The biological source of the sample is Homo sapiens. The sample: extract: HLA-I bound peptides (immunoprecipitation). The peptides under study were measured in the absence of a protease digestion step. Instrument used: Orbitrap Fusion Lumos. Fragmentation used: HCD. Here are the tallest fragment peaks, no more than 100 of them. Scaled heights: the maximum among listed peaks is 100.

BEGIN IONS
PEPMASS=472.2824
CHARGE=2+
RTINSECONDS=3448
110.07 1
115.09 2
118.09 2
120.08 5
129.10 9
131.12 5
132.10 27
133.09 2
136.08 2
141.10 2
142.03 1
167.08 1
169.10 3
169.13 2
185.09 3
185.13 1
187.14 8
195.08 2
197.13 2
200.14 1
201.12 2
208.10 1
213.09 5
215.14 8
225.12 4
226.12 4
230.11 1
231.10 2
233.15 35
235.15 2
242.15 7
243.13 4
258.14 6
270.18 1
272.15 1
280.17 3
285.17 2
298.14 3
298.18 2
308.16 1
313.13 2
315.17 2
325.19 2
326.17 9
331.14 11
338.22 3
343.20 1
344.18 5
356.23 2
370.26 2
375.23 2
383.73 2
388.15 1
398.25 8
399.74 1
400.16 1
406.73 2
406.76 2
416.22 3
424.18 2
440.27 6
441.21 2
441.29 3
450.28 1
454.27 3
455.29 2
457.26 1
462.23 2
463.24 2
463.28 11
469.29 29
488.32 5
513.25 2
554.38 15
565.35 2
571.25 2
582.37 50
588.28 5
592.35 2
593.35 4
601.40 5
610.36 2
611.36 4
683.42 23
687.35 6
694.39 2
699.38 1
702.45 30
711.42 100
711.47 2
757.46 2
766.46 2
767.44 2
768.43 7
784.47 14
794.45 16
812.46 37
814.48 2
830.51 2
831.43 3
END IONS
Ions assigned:
132.10,y1
185.13,LA internal
213.09,ET-H2O internal
215.14,y2-H2O
225.12,LE-H2O internal
231.10,ET internal
233.15,y2
235.15,b4 2+
243.13,LE internal
285.17,b2
344.18,y3-H2O
370.26,a3
398.25,b3
406.73,b7 2+
441.29,a4
457.26,y4-H2O
463.28,parent-H2O 2+
469.29,b4
554.38,a5
565.35,b5-NH3
582.37,b5
683.42,a6
694.39,b6-NH3
711.42,b6
784.47,a7
794.45,b7-H2O
812.46,b7
Peptide call: RQLALETI
Confidence in the match: confident
Close rivals: none close
Modified residues: none; Molecular formula: C41H74N12O13; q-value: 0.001; From protein: Splicing factor 3A subunit 2 (SF3A2, Q15428)
Further peaks fit a co-eluting peptide: LQTILRTV/2 at m/z 472.30, with y1 118.09, b2 242.15, b3 343.20, y3 375.23, y4 488.32, y5 601.40, y6 702.45, y7 830.51